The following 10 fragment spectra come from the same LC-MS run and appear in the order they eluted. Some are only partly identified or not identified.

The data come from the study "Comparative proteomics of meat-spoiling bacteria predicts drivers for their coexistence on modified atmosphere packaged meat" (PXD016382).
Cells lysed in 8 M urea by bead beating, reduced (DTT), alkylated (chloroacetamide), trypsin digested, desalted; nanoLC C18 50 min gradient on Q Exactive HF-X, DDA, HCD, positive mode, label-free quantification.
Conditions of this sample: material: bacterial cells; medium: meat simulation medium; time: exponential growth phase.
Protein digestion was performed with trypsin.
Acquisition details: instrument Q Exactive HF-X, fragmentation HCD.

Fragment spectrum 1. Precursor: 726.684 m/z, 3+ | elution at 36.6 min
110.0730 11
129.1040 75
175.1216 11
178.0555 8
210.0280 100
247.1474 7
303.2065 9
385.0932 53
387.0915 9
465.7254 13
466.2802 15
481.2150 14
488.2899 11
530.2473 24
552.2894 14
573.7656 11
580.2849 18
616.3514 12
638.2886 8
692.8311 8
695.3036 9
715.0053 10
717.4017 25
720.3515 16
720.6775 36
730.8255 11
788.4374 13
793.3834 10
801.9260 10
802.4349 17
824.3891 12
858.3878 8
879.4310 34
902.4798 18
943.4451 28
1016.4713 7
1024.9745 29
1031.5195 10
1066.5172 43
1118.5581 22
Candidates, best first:
1. KYGIDTDHESENATQALER via the M+1 peak, probability 99%
Monoisotopic mass: 2176.0033 Da
Peak labels:
110.0730 11 H immonium
129.1040 75 unknown
175.1216 11 y1
178.0555 8 unknown
210.0280 100 unknown
247.1474 7 unknown
303.2065 9 unknown
385.0932 53 unknown
387.0915 9 unknown
465.7254 13 b8^2
466.2802 15 unknown
481.2150 14 unknown
488.2899 11 y4
530.2473 24 b9^2
552.2894 14 unknown
573.7656 11 b10^2
580.2849 18 unknown
616.3514 12 y5
638.2886 8 b11^2
692.8311 8 y12^2
695.3036 9 b12^2
715.0053 10 unknown
717.4017 25 y6
720.3515 16 precursor-H2O^3
720.6775 36 precursor-NH3^3
730.8255 11 b13^2
788.4374 13 y7
793.3834 10 b7
801.9260 10 unknown
802.4349 17 unknown
824.3891 12 unknown
858.3878 8 y15^2
879.4310 34 unknown
902.4798 18 y8
943.4451 28 y17^2
1016.4713 7 y18-NH3^2
1024.9745 29 y18^2
1031.5195 10 y9
1066.5172 43 unknown
1118.5581 22 y10

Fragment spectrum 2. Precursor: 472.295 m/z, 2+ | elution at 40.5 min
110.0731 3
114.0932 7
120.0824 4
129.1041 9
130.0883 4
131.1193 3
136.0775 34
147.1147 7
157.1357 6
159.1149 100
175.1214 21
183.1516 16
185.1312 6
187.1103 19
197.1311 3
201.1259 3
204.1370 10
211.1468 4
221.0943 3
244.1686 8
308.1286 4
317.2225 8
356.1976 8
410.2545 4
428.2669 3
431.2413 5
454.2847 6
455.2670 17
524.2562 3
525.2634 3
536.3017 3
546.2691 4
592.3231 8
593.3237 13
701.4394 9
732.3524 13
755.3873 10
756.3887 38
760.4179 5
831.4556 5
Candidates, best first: no confident match

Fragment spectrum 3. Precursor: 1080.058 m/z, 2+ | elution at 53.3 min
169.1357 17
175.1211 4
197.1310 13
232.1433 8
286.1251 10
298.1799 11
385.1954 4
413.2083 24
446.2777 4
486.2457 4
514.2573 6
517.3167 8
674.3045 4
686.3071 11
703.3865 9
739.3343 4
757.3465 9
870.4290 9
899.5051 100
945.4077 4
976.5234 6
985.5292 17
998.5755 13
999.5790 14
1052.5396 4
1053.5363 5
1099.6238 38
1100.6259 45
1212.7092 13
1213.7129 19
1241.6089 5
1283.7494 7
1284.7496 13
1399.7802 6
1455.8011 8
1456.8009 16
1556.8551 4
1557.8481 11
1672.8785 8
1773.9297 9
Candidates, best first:
1. GMPVTDTGDAITVPVGEATLGR via the M+2 peak, probability 99%
Monoisotopic mass: 2156.0783 Da; From protein: ATP synthase subunit beta (atpD, A0AB35FWI9); Species: Leuconostoc gelidum
Peak labels:
169.1357 17 int(PV-CO)
175.1211 4 y1
197.1310 13 int(PV)
232.1433 8 y2
286.1251 10 b3
298.1799 11 int(PVT)
385.1954 4 b4
413.2083 24 int(PVTD)
446.2777 4 y4
486.2457 4 b5
514.2573 6 int(PVTDT)
517.3167 8 y5
674.3045 4 unknown
686.3071 11 unknown
703.3865 9 y7
739.3343 4 unknown
757.3465 9 unknown
870.4290 9 unknown
899.5051 100 y9
945.4077 4 b10
976.5234 6 y20-NH3^2
985.5292 17 unknown
998.5755 13 y10
999.5790 14 y10 M+1
1052.5396 4 unknown
1053.5363 5 unknown
1099.6238 38 y11
1100.6259 45 y11 M+1
1212.7092 13 y12
1213.7129 19 y12 M+1
1241.6089 5 unknown
1283.7494 7 y13
1284.7496 13 y13 M+1
1399.7802 6 unknown
1455.8011 8 y15
1456.8009 16 y15 M+1
1556.8551 4 y16
1557.8481 11 y16 M+1
1672.8785 8 unknown
1773.9297 9 unknown

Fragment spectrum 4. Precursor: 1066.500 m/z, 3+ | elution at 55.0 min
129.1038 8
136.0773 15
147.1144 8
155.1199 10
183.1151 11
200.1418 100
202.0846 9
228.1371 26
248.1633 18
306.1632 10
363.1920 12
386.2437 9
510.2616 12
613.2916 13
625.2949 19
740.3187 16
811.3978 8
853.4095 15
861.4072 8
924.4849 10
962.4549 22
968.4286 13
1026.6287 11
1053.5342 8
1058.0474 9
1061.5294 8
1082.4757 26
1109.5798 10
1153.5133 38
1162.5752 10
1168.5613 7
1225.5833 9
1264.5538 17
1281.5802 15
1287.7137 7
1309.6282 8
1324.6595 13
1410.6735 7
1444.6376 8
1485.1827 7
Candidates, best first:
1. NIPVYHQWLEDGVNSYQANDLDDFDTK via the M+1 peak, probability 90%
Monoisotopic mass: 3195.4421 Da; From protein: Glycosyltransferase (KII88_01750, A0AB35FXA1); Species: Leuconostoc gelidum
Peak labels:
129.1038 8 y1-H2O
136.0773 15 Y immonium
147.1144 8 y1
155.1199 10 unknown
183.1151 11 unknown
200.1418 100 a2
202.0846 9 int(NS)
228.1371 26 b2
248.1633 18 y2
306.1632 10 unknown
363.1920 12 y3
386.2437 9 unknown
510.2616 12 y4
613.2916 13 unknown
625.2949 19 y5
740.3187 16 y6
811.3978 8 int(PVYHQW)
853.4095 15 y7
861.4072 8 unknown
924.4849 10 unknown
962.4549 22 unknown
968.4286 13 y8
1026.6287 11 unknown
1053.5342 8 unknown
1058.0474 9 unknown
1061.5294 8 unknown
1082.4757 26 y9
1109.5798 10 unknown
1153.5133 38 y10
1162.5752 10 unknown
1168.5613 7 unknown
1225.5833 9 unknown
1264.5538 17 y11-NH3
1281.5802 15 y11
1287.7137 7 unknown
1309.6282 8 unknown
1324.6595 13 unknown
1410.6735 7 unknown
1444.6376 8 y12
1485.1827 7 y25^2

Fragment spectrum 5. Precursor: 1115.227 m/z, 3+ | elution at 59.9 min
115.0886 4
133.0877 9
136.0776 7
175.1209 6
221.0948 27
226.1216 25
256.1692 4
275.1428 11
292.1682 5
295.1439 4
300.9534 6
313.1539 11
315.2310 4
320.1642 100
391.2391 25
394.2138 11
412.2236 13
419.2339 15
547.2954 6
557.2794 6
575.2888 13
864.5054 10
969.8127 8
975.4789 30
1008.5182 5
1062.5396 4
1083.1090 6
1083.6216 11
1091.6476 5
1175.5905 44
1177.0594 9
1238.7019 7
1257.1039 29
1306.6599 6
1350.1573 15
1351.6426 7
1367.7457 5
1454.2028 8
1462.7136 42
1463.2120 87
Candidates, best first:
1. YGVVPQSVYPESAATSDSHEFNITFNTLLR via the M+1 peak, probability 65%
2. YGVVPQ(deam)SVYPESAATSDSHEFNITFNTLLR, probability 25%
The 1 Da shift has two readings: isotope or deamidation.
From protein: Aminopeptidase (KII88_09080, A0AB35G1J1); Species: Leuconostoc gelidum
Peak labels for the leading candidate:
115.0886 4 unknown
133.0877 9 unknown
136.0776 7 Y immonium
175.1209 6 y1
221.0948 27 b2
226.1216 25 int(PQ)
256.1692 4 int(GVV)
275.1428 11 unknown
292.1682 5 a3
295.1439 4 int(PQS-H2O)
300.9534 6 unknown
313.1539 11 int(PQS)
315.2310 4 unknown
320.1642 100 b3
391.2391 25 a4
394.2138 11 unknown
412.2236 13 int(VPQS)
419.2339 15 b4
547.2954 6 unknown
557.2794 6 unknown
575.2888 13 int(PQSVY)
864.5054 10 y7
969.8127 8 unknown
975.4789 30 unknown
1008.5182 5 unknown
1062.5396 4 y19^2
1083.1090 6 unknown
1083.6216 11 unknown
1091.6476 5 unknown
1175.5905 44 y21^2
1177.0594 9 unknown
1238.7019 7 y10
1257.1039 29 y22^2
1306.6599 6 y23^2
1350.1573 15 y24^2
1351.6426 7 unknown
1367.7457 5 y11
1454.2028 8 y26-NH3^2
1462.7136 42 y26^2
1463.2120 87 y26^2 M+1

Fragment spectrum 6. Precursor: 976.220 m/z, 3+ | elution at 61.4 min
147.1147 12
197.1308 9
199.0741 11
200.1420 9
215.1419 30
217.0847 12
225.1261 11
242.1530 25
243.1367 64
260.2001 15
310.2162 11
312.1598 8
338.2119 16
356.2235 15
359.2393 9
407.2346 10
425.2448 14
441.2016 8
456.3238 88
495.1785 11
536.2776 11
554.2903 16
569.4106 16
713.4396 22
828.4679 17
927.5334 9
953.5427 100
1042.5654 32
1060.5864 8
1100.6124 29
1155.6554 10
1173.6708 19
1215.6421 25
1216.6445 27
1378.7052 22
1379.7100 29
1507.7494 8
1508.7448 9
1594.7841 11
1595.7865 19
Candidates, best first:
1. SKVLTAESIMIPALTTNIDVDGPTVALR via the M+1 peak, probability 85%
2. something else, probability 15%
Monoisotopic mass: 2924.5893 Da
Peak labels:
147.1147 12 unknown
197.1308 9 unknown
199.0741 11 unknown
200.1420 9 unknown
215.1419 30 unknown
217.0847 12 unknown
225.1261 11 unknown
242.1530 25 unknown
243.1367 64 unknown
260.2001 15 unknown
310.2162 11 unknown
312.1598 8 unknown
338.2119 16 unknown
356.2235 15 unknown
359.2393 9 unknown
407.2346 10 unknown
425.2448 14 unknown
441.2016 8 unknown
456.3238 88 unknown
495.1785 11 unknown
536.2776 11 unknown
554.2903 16 unknown
569.4106 16 unknown
713.4396 22 y7
828.4679 17 y8
927.5334 9 y9
953.5427 100 unknown
1042.5654 32 y10
1060.5864 8 b10
1100.6124 29 unknown
1155.6554 10 y11
1173.6708 19 b11
1215.6421 25 unknown
1216.6445 27 unknown
1378.7052 22 unknown
1379.7100 29 unknown
1507.7494 8 unknown
1508.7448 9 unknown
1594.7841 11 unknown
1595.7865 19 unknown

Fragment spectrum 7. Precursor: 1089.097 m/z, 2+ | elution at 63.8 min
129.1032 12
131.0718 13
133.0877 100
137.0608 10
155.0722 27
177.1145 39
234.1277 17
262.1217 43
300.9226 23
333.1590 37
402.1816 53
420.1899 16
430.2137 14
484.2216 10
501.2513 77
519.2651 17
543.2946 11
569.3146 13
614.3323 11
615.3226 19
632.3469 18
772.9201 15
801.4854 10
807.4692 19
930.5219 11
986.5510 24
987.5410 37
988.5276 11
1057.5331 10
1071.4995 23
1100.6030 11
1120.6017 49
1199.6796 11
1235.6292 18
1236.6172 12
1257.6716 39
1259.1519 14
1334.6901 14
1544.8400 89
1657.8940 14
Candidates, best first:
1. NFASVLPIVDPTDYGVVIEK via the M+1 peak, probability 90%
Monoisotopic mass: 2175.1463 Da; From protein: Bifunctional purine biosynthesis protein PurH (purH, A0AB35FZ29); Species: Leuconostoc gelidum
Peak labels:
129.1032 12 y1-H2O
131.0718 13 unknown
133.0877 100 unknown
137.0608 10 unknown
155.0722 27 unknown
177.1145 39 unknown
234.1277 17 a2
262.1217 43 b2
300.9226 23 unknown
333.1590 37 b3
402.1816 53 b4-H2O
420.1899 16 b4
430.2137 14 unknown
484.2216 10 unknown
501.2513 77 b5-H2O
519.2651 17 b5
543.2946 11 unknown
569.3146 13 unknown
614.3323 11 b6-H2O
615.3226 19 b6-NH3
632.3469 18 b6
772.9201 15 y14^2
801.4854 10 unknown
807.4692 19 y7
930.5219 11 unknown
986.5510 24 unknown
987.5410 37 unknown
988.5276 11 unknown
1057.5331 10 unknown
1071.4995 23 unknown
1100.6030 11 unknown
1120.6017 49 y10
1199.6796 11 unknown
1235.6292 18 y11
1236.6172 12 unknown
1257.6716 39 unknown
1259.1519 14 unknown
1334.6901 14 y12
1544.8400 89 y14
1657.8940 14 unknown

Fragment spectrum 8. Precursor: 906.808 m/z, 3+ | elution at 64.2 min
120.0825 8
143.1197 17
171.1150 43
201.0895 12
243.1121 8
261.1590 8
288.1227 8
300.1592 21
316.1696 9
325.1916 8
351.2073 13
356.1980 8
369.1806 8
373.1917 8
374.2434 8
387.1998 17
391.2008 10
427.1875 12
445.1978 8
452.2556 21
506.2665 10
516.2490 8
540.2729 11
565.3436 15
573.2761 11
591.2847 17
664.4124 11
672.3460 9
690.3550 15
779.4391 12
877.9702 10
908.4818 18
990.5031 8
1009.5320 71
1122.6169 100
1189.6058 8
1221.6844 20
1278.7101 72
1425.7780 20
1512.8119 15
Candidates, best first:
1. DVETLYEIPLNLQAQGMDDVVLNK via the M+1 peak, probability 90%
Monoisotopic mass: 2716.3629 Da
Peak labels:
120.0825 8 unknown
143.1197 17 unknown
171.1150 43 unknown
201.0895 12 unknown
243.1121 8 unknown
261.1590 8 y2
288.1227 8 unknown
300.1592 21 unknown
316.1696 9 unknown
325.1916 8 unknown
351.2073 13 unknown
356.1980 8 unknown
369.1806 8 unknown
373.1917 8 unknown
374.2434 8 y3
387.1998 17 unknown
391.2008 10 unknown
427.1875 12 b4-H2O
445.1978 8 b4
452.2556 21 unknown
506.2665 10 unknown
516.2490 8 unknown
540.2729 11 b5-H2O
565.3436 15 unknown
573.2761 11 unknown
591.2847 17 unknown
664.4124 11 unknown
672.3460 9 unknown
690.3550 15 unknown
779.4391 12 unknown
877.9702 10 y16^2
908.4818 18 unknown
990.5031 8 y9
1009.5320 71 unknown
1122.6169 100 unknown
1189.6058 8 y11
1221.6844 20 unknown
1278.7101 72 unknown
1425.7780 20 unknown
1512.8119 15 unknown

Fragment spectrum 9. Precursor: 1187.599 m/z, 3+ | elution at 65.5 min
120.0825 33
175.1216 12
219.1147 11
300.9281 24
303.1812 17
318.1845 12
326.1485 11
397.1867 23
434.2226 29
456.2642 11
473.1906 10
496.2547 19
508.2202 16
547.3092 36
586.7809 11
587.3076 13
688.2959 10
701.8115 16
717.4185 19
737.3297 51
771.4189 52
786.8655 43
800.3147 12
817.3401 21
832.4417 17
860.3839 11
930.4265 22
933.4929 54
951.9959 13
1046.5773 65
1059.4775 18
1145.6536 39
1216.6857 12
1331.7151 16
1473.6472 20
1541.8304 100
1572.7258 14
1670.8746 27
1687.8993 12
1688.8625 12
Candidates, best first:
1. QDGSQTAEIELDDAVFAVEPNNAVITDAVLMQR via the M+1 peak, probability 99%
Monoisotopic mass: 3558.7148 Da; From protein: Large ribosomal subunit protein uL4 (rplD, A0AB35FZW6); Species: Leuconostoc gelidum
Peak labels:
120.0825 33 F immonium
175.1216 12 y1
219.1147 11 int(FA)
300.9281 24 unknown
303.1812 17 y2
318.1845 12 int(AVF)
326.1485 11 int(PNN)
397.1867 23 int(PNNA)
434.2226 29 y3
456.2642 11 unknown
473.1906 10 int(ELDD)
496.2547 19 int(PNNAV)
508.2202 16 unknown
547.3092 36 y4
586.7809 11 unknown
587.3076 13 unknown
688.2959 10 b7
701.8115 16 unknown
717.4185 19 y6
737.3297 51 unknown
771.4189 52 y14^2
786.8655 43 unknown
800.3147 12 b8-NH3
817.3401 21 b8
832.4417 17 y7
860.3839 11 unknown
930.4265 22 b9
933.4929 54 y8
951.9959 13 unknown
1046.5773 65 y9
1059.4775 18 b10
1145.6536 39 y10
1216.6857 12 y11
1331.7151 16 unknown
1473.6472 20 b14
1541.8304 100 y14
1572.7258 14 b15
1670.8746 27 y15
1687.8993 12 unknown
1688.8625 12 unknown

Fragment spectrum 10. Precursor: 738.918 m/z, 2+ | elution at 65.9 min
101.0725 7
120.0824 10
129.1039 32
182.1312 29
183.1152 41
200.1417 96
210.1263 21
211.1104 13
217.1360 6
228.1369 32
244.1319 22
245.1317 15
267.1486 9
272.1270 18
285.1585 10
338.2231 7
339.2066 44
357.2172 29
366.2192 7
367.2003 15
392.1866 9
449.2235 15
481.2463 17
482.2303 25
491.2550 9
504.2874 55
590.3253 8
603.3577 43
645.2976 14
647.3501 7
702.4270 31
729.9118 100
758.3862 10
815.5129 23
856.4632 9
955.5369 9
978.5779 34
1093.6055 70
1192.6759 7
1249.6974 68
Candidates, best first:
1. QVGVDYLVVFLN(-nh3)K, probability 75%
2. something else, probability 25%
Peak labels:
101.0725 7 a1
120.0824 10 F immonium
129.1039 32 y1-H2O
182.1312 29 unknown
183.1152 41 unknown
200.1417 96 a2
210.1263 21 b2-H2O
211.1104 13 b2-NH3
217.1360 6 unknown
228.1369 32 b2
244.1319 22 y2
245.1317 15 unknown
267.1486 9 b3-H2O
272.1270 18 int(GVD)
285.1585 10 b3
338.2231 7 unknown
339.2066 44 y3-H2O
357.2172 29 y3
366.2192 7 b4-H2O
367.2003 15 b4-NH3
392.1866 9 int(DYL)
449.2235 15 unknown
481.2463 17 b5-H2O
482.2303 25 b5-NH3
491.2550 9 int(VDYL)
504.2874 55 y4
590.3253 8 unknown
603.3577 43 y5
645.2976 14 b6-NH3
647.3501 7 unknown
702.4270 31 y6
729.9118 100 precursor-H2O^2
758.3862 10 b7-NH3
815.5129 23 y7
856.4632 9 b8-H2O
955.5369 9 b9-H2O
978.5779 34 y8
1093.6055 70 y9
1192.6759 7 y10
1249.6974 68 y11